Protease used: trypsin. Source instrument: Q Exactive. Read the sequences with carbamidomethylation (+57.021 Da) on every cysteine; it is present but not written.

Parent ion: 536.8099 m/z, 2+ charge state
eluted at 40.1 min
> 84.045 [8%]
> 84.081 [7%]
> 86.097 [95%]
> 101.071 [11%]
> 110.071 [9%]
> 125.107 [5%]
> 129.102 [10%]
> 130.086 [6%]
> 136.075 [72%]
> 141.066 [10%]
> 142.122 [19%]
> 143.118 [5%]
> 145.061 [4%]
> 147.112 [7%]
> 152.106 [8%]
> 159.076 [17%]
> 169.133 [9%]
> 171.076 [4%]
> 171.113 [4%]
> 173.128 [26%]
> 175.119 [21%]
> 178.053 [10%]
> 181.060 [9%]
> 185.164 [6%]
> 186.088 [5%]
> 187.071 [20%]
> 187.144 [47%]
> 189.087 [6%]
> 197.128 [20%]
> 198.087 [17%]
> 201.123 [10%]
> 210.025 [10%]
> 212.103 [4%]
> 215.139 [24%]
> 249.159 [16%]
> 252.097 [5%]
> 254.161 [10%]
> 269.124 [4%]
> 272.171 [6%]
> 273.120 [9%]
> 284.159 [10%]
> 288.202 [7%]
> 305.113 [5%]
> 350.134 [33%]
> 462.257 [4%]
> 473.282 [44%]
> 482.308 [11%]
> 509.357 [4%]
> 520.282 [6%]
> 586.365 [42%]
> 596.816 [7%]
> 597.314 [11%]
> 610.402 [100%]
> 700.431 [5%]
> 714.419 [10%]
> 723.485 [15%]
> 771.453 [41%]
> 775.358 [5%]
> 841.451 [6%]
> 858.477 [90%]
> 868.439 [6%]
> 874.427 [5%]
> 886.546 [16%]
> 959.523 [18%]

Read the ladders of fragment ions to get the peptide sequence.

The precursor at m/z 536.8099 with charge 2+ has a neutral mass of 1071.605 Da.

y ions: C-terminus first, starting mass water plus a proton (19.018):
y1 175.119: +156.101 = R
y2 288.202: +113.083 = L/I
y4 473.282: +185.080 = a gap, perhaps A + N, or G + Q
y5 586.365: +113.083 = L/I
y6 714.419: +128.054 = Q
y8 858.477: +144.058 = a gap, perhaps G + S
y9 959.523: +101.046 = T
Last y ion to whole peptide (MH+): 113.09 = L/I

What the steps support is LT[144.058]QL[185.080]LR; they leave the rest open. Each L may be isoleucine.

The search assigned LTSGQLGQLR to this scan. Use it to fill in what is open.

144.058 Da is SG, whose residues add up to 144.053.
185.080 Da is GQ, whose residues add up to 185.080.
Total: 1071.604 Da calculated, 1071.605 Da from the precursor.

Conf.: 99%
What each peak is: 175.119: y1 +R; 288.202: y2 +L; 473.282: y4 +GQ; 586.365: y5 +L; 714.419: y6 +Q; 858.477: y8 +SG; 959.523: y9 +T; 215.139: b2 +LT; 841.451: y8-NH3; 197.128: b2-H2O; 284.159: b3-H2O; 187.144: a2; 143.118: int LG-CO; 145.061: int SG; 171.076: int TS-H2O; 171.113: int LG; 186.088: int GQ; 189.087: int TS; 273.120: int SGQ; 84.045: Q-NH3 immonium; 86.097: L/I immonium; 101.071: Q immonium